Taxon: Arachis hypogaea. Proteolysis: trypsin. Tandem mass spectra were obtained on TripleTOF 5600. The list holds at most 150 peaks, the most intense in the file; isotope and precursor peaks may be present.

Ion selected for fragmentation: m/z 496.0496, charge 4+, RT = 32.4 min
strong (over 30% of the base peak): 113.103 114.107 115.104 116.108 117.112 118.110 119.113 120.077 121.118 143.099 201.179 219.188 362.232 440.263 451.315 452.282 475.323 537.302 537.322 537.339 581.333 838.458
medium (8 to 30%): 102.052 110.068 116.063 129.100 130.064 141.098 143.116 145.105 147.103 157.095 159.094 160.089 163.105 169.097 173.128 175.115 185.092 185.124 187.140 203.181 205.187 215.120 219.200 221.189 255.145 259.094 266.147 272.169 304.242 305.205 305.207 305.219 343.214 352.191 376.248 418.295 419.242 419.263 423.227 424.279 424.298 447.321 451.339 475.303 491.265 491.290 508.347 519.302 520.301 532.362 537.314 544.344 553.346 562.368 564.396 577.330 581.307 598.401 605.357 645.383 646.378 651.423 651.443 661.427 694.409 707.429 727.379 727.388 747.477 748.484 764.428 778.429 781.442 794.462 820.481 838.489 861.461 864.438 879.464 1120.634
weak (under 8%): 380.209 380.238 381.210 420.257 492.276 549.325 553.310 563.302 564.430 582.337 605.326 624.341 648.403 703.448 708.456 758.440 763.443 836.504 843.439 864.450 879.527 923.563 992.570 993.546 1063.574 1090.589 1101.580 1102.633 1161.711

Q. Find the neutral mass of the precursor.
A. 1980.169 Da, i.e. (m/z − 1.00728) × 4.

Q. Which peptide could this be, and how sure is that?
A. [iTRAQ8plex]-GLSTDTLAGLPSIK[iTRAQ8plex]
Conf.: 0.99
Next best: none found

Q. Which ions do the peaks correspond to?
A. 451.315 = y1, 564.396 = y2, 651.443 = y3, 748.484 = y4, 362.232 = b1, 475.323 = b2, 778.429 = b5, 879.464 = b6, 992.570 = b7, 1063.574 = b8, 1120.634 = b9, 544.344 = b3-H2O, 645.383 = b4-H2O, 861.461 = b6-H2O, 447.321 = a2, 113.103 = reporter ion, 114.107 = reporter ion, 115.104 = reporter ion, 116.108 = reporter ion, 117.112 = reporter ion, 118.110 = reporter ion, 119.113 = reporter ion, 121.118 = reporter ion

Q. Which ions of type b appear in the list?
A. b1, b2, b5, b6, b7, b8 and b9.

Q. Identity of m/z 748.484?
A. m/z 748.484 is due to y4, that is, the last 4 residues (PSIK), charge 1+.